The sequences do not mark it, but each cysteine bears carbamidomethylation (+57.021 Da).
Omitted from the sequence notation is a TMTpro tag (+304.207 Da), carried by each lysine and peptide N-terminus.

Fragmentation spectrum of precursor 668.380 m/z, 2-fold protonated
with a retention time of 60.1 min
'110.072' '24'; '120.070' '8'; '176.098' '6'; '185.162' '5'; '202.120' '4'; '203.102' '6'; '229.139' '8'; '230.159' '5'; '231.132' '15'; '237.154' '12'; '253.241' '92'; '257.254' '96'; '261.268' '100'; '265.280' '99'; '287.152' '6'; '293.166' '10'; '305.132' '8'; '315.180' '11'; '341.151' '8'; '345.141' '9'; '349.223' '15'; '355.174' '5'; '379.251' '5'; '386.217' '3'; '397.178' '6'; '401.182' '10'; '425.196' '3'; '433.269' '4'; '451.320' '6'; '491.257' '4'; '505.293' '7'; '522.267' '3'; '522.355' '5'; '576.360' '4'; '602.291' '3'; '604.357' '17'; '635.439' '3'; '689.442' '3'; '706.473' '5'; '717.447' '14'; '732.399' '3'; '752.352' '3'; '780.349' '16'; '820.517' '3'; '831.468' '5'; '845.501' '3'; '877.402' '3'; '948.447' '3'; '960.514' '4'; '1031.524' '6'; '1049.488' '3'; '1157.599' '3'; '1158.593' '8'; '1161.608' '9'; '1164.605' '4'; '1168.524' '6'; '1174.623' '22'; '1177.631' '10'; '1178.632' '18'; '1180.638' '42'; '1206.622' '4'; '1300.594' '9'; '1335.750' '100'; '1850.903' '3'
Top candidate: AEVLQSTQR
Estimated confidence: high
Molecular formula: C50[13C]7H99N15[15N]2O19 | Calculated monoisotopic mass: 1334.7479 Da | Share of listed intensity explained: 17% | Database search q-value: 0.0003 | Observed mass: 1334.745 Da | Order not fixed by the main ion series: S6-R9
Peak annotations:
y4+: 491.257
y6+: 732.399
y7+: 831.468
y8+: 960.514
b2+: 505.293
b3+: 604.357
b4+: 717.447
b5+: 845.501
y3-H2O+: 386.217
y5-NH3+: 602.291
precursor+: 1335.750

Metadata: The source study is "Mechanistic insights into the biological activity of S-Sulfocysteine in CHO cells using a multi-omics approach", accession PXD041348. Source species: Cricetulus griseus. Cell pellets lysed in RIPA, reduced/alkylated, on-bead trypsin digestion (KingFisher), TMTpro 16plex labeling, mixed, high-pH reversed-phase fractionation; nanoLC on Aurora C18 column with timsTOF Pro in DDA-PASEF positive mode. Sample details: run type: fraction series; strain: CHO-K1 GS; material: cells; extract: tryptic peptides, high pH reversed-phase fraction; fraction: fraction 2. The digesting enzyme was trypsin. The instrument was timsTOF Pro.